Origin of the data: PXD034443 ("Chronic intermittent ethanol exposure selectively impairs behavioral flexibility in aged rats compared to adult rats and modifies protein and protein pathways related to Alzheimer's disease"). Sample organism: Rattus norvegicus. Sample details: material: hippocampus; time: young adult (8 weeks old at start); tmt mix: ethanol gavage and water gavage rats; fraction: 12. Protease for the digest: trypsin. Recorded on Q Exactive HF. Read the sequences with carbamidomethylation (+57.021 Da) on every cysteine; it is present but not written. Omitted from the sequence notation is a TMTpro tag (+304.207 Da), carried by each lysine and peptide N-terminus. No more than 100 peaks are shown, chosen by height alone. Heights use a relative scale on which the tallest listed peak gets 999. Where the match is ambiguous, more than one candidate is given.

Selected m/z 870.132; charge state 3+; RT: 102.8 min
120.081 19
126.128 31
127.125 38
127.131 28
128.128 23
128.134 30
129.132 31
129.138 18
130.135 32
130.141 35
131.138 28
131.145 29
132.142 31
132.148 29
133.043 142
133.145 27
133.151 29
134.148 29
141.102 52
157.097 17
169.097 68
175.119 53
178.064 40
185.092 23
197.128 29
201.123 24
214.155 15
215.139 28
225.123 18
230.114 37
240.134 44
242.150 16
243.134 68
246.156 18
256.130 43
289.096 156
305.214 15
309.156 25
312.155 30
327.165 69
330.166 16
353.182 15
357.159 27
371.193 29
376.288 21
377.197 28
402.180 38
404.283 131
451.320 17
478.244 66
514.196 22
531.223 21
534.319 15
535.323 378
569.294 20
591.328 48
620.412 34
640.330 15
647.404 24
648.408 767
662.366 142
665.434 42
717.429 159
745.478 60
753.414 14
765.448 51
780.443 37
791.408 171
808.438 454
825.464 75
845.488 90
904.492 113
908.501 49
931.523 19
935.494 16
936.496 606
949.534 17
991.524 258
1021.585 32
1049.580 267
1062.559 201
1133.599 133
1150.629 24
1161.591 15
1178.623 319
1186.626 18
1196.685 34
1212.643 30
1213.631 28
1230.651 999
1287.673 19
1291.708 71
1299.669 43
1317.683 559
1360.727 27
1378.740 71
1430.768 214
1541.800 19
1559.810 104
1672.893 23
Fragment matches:
1230.651  y12
648.408  b3
936.496  b5
1317.683  y13
808.438  b4
535.323  b2
1178.623  b7
1049.580  b6
991.524  y9
1430.768  y14
1062.559  y10
791.408  y7
289.096  int(CQ)
133.043  imm. C(cam)
662.366  y6
1133.599  y11
404.283  b1
904.492  y8
1559.810  y15
1291.708  b8
1378.740  b9
327.165  int(SPAA)
169.097  int(PA)
243.134  int(LE)
478.244  y4
175.119  y1
141.102  int(PA-CO)
908.501  a5
591.328  y5
240.134  int(PAA)
1299.669  y13-H2O
256.130  int(SPA)
127.125  reporter
402.180  int(ICQ)
780.443  a4
230.114  int(AAS)
130.141  reporter
620.412  a3
130.135  reporter
1021.585  a6
126.128  reporter
132.142  reporter
129.132  reporter
312.155  int(EIS-H2O)
128.134  reporter
1212.643  y12-H2O
371.193  int(QLE)
133.151  reporter
197.128  int(LT-H2O)
131.145  reporter
134.148  reporter
132.148  reporter
215.139  int(LT)
377.197  y3
127.131  reporter
131.138  reporter
1213.631  y12-NH3
133.145  reporter
1360.727  b9-H2O
201.123  int(IS)
1150.629  a7
1672.893  y16
185.092  int(SP)
128.128  reporter
531.223  int(CQLE)
376.288  a1
569.294  int(PAASLE)
1541.800  y15-H2O
246.156  y2
129.138  reporter
225.123  int(LE-H2O)
157.097  int(SP-CO)
242.150  int(QL)
330.166  int(EIS)
214.155  int(QL-CO)
353.182  int(QLE-H2O)
1161.591  b7-NH3
305.214  cleaved tag
Top hit: VMICQLEISPAASLEALTMAR [0.99]
Modified residues: only the fixed ones; Matched intensity: 91%; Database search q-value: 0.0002; From protein: Ribokinase (Rbks, A6HA35); Species: Rattus norvegicus; Residues the ladder does not order: none